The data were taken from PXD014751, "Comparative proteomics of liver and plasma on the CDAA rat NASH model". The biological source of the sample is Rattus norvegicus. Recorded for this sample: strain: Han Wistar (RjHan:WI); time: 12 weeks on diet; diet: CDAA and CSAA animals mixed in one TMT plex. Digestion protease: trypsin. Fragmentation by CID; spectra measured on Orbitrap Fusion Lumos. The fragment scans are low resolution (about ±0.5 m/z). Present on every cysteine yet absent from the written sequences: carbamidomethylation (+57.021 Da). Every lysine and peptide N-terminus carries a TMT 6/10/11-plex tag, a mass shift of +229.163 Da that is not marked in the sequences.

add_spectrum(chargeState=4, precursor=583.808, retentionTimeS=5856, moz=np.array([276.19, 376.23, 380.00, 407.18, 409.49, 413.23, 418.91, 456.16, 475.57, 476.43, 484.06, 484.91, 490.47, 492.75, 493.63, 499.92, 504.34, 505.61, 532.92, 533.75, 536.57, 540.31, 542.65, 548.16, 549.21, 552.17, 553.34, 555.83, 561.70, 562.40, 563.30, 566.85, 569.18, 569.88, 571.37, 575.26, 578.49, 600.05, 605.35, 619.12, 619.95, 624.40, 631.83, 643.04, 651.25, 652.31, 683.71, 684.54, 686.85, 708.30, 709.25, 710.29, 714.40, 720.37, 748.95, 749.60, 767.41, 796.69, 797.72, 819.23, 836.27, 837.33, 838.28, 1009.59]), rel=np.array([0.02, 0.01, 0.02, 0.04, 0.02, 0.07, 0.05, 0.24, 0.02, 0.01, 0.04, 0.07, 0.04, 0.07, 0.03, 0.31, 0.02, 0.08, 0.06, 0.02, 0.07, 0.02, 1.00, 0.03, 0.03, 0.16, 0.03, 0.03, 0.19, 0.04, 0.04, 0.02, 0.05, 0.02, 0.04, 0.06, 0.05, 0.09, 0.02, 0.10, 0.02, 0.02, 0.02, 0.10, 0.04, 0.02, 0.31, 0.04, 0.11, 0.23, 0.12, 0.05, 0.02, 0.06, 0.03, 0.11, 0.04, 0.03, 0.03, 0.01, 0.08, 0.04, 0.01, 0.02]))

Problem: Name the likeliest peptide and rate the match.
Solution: KIHGGSVVEMQGDEMTR 0.99

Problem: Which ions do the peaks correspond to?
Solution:
407.18 y3
456.16 b9+++
499.92 b10+++
542.65 b11+++
561.70 b12+++
600.05 b13+++
619.12 b8++
643.04 b14+++
651.25 y5
652.31 y5 isotope
683.71 b9++
708.30 y6
709.25 y6 isotope
836.27 y7
837.33 y7 isotope

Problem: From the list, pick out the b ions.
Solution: b8, b9, b10, b11, b12, b13 and b14.